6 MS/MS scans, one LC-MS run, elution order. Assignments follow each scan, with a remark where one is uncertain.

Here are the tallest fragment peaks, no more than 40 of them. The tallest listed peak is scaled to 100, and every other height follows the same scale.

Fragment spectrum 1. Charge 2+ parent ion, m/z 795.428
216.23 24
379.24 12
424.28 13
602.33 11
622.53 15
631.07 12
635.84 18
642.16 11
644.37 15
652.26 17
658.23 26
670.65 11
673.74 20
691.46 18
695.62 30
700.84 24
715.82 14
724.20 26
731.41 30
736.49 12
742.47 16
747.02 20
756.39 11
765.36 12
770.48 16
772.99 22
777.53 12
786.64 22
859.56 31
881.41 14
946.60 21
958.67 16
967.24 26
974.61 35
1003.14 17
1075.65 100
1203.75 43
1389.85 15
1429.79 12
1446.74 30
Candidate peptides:
* SIE(+57.02)KTDGTQVVVTR | 35%
* something else | 65%
Peak identities:
* 1075.65 = y10
* 1203.75 = y11
* 974.61 = y9
* 859.56 = y8
* 731.41 = b6
* 695.62 = y12++
* 786.64 = p-H2O++
* 770.48 = b7-H2O
* 1389.85 = y12
* 602.33 = y11++

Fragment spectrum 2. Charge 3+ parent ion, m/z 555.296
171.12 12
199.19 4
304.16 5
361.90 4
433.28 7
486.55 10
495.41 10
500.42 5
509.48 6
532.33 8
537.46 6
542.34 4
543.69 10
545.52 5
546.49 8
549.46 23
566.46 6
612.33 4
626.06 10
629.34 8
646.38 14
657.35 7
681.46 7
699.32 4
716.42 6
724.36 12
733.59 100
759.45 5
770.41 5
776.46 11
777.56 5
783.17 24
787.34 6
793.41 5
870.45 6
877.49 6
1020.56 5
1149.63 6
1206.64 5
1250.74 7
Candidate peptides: none found

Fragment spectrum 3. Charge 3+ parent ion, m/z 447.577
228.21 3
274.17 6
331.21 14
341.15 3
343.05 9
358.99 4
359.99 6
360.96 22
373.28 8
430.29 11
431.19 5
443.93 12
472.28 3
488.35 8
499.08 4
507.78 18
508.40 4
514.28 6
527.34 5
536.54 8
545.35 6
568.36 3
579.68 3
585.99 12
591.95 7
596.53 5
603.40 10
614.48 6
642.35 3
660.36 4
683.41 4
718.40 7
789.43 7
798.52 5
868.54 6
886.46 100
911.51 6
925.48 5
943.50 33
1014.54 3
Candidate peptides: none found

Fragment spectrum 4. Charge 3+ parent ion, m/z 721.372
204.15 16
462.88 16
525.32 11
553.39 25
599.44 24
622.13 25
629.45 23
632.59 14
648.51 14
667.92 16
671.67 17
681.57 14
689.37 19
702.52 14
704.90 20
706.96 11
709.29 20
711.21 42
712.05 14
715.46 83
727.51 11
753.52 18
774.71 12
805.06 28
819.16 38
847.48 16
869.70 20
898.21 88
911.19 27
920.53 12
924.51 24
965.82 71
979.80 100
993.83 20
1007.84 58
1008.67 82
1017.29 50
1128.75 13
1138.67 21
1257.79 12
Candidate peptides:
* SPRPDSLNGVTQRVETGYGK isolated at M+1 | 99%
Peak identities:
* 979.80 = b18++
* 898.21 = b17++
* 715.46 = p-H2O+++
* 1007.84 = b19++
* 819.16 = b15++
* 805.06 = y15++
* 911.19 = y17++
* 553.39 = b5
* 924.51 = b9
* 599.44 = b17+++
* 1138.67 = y10
* 704.90 = y13++ or b13++
* 869.70 = b16++
* 753.52 = b7 or y7
* 204.15 = y2
* 462.88 = b9++
* 525.32 = y5

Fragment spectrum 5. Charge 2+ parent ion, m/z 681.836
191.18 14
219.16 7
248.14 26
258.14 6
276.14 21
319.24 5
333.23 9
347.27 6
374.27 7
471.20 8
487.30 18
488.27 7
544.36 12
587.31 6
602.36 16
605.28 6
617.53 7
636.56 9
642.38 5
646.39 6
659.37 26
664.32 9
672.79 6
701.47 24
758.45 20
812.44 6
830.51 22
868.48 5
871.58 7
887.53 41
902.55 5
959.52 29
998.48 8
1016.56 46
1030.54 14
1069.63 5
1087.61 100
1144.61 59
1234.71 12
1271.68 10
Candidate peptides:
* AFGAEEVD(+57.02)LQAR | 70%
* something else | 30%
Peak identities:
* 1087.61 = y9
* 1144.61 = y10
* 1016.56 = y8
* 887.53 = y7
* 659.37 = y5
* 248.14 = a3
* 276.14 = b3
* 758.45 = y6
* 487.30 = y4
* 191.18 = a2
* 544.36 = y9++
* 998.48 = y8-H2O
* 488.27 = y4 13C
* 374.27 = y3
* 219.16 = b2
* 587.31 = b6-H2O
* 646.39 = y11++
* 672.79 = p-H2O++
* 347.27 = b4
* 258.14 = b3-H2O
* 605.28 = b6
* 319.24 = a4
* 642.38 = y5-NH3
* 1069.63 = y9-H2O

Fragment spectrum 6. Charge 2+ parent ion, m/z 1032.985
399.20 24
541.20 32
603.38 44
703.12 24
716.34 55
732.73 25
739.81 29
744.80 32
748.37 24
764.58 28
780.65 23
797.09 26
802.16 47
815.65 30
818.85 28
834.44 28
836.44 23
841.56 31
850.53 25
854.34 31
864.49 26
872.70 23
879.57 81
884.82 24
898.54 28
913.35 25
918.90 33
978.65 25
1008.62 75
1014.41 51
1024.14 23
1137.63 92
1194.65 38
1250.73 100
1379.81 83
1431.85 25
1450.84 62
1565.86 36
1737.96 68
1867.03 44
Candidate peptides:
* VVED(+57.02)DAELEEYIEEAVR | 40%
* VVE(+57.02)DDAELEEYIEEAVR | 20%
* VVEDD(+57.02)AELEEYIEEAVR | 15%
* something else | 25%
The fragments leave the site open.
Peak identities, taking the likeliest candidate:
* 1250.73 = y10
* 1137.63 = y9
* 1379.81 = y11
* 879.57 = y7
* 1008.62 = y8
* 1737.96 = y14
* 1450.84 = y12
* 716.34 = y6
* 1867.03 = y15
* 603.38 = y5
* 1565.86 = y13
* 815.65 = b7
* 1024.14 = p-H2O++

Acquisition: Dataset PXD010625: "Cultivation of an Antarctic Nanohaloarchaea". Recorded for this sample: run type: fraction series; organism: Candidatus Nanohaloarchaeum antarcticus with Halorubrum lacusprofundi (enrichment co-culture); material: cells (whole cell protein extract); extract: SDS-PAGE gel slice, in-gel trypsin digest; fraction: gel slice 175-315 kDa. Enzyme: trypsin. Instrument | Orbitrap Fusion Lumos. Fragment masses are of low resolution, good to about 0.5 m/z.